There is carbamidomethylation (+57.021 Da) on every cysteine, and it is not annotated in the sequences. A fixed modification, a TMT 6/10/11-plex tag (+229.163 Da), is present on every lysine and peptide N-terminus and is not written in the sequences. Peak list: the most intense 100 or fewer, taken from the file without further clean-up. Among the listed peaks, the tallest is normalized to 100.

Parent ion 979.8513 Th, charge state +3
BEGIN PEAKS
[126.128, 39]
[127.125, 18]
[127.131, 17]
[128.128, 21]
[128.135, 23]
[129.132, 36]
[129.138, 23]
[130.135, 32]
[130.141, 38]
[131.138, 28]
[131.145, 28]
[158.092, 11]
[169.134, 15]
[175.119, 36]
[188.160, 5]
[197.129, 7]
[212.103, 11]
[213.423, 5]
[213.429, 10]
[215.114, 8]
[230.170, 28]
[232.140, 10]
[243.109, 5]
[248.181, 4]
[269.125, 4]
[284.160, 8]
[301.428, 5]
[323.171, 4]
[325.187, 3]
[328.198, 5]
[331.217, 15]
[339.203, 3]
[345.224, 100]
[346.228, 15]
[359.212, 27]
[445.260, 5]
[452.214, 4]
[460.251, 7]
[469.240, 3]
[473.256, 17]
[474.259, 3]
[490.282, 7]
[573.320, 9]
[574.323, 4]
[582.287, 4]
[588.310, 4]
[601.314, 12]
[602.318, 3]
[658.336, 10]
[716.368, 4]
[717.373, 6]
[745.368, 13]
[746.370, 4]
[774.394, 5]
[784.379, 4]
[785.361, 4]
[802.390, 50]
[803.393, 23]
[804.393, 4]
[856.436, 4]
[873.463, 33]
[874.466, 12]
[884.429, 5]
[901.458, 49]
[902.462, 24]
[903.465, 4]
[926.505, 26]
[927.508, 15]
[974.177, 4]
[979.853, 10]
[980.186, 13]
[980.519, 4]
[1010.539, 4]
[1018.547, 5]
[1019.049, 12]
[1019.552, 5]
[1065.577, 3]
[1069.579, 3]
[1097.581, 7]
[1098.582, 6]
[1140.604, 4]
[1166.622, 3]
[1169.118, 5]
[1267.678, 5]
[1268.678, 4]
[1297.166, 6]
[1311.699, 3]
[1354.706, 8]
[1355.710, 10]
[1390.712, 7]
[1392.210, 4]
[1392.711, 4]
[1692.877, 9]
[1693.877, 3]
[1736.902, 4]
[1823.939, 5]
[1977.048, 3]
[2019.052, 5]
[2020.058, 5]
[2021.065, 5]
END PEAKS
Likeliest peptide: ENQGSGVPVSGPN(deam)LSTTRPIQQDLGR, fairly confident, 90%
Formula: C120[13C]4H206N37[15N]O44; Monoisotopic mass: 2936.5155 Da; Mass error: +5.6 ppm; Matched intensity: 88%; Cleavages seen: 15 of 25; Organism: Mus musculus
Peaks accounted for: 175.119 y1 +R; 232.140 y2 +G; 345.224 y3 +L; 460.251 y4 +D; 588.310 y5 +Q; 716.368 y6 +Q; 926.505 y8 +PI; 1019.049 y19++; 1140.604 y22++ +SGV; 1169.118 y23++ +G; 359.212 b1 +E; 473.256 b2 +N; 601.314 b3 +Q; 658.336 b4 +G; 745.368 b5 +S; 802.390 b6 +G; 901.458 b7 +V; 1097.581 b9 +PV; 1297.166 b23++; 158.092 y1-NH3; 215.114 y2-NH3; 328.198 y3-NH3; 1065.577 y9-NH3; 1267.678 y11-NH3; 1354.706 y12-NH3; 1736.902 y16-NH3; 1823.939 y17-NH3; 2019.052 y19-H2O; 784.379 b6-H2O; 785.361 b6-NH3; 884.429 b7-NH3; 331.217 a1; 445.260 a2; 573.320 a3; 717.373 a5; 774.394 a6; 873.463 a7; 1069.579 a9; 974.177 prec-NH3+++; 169.134 internal-VP-CO; 197.129 internal-VP; 243.109 internal-NQ; 284.160 internal-PVS; 339.203 internal-PIQ; 582.287 internal-PIQQD; 230.170 intact tag; 126.128 reporter; 127.125 reporter; 127.131 reporter; 128.128 reporter; 128.135 reporter; 129.132 reporter; 129.138 reporter; 130.135 reporter; 130.141 reporter; 131.138 reporter; 131.145 reporter; 346.228 y3 iso1; 474.259 b2 iso1; 574.323 a3 iso1; 602.318 b3 iso1; 746.370 b5 iso1; 803.393 b6 iso1; 804.393 b6 iso2; 874.466 a7 iso1; 902.462 b7 iso1; 903.465 b7 iso2; 927.508 y8 iso1; 1019.552 y19++ iso1; 1098.582 b9 iso1; 1268.678 y11-NH3 iso1; 1355.710 y12-NH3 iso1; 2020.058 y19-H2O iso1; 2021.065 y19-H2O iso2

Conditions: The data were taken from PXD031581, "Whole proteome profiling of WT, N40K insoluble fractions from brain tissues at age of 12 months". The sample originates from Mus musculus. Conditions of this sample: run type: fraction series; material: hippocampus; time: 12 months of age; extract: RIPA-insoluble fraction (8 M urea, 2% SDS); tmt mix: wild type and N40K transgenic; fraction: 30. Protease used: trypsin. For these measurements the instrument was Q Exactive HF and fragmentation was done by HCD.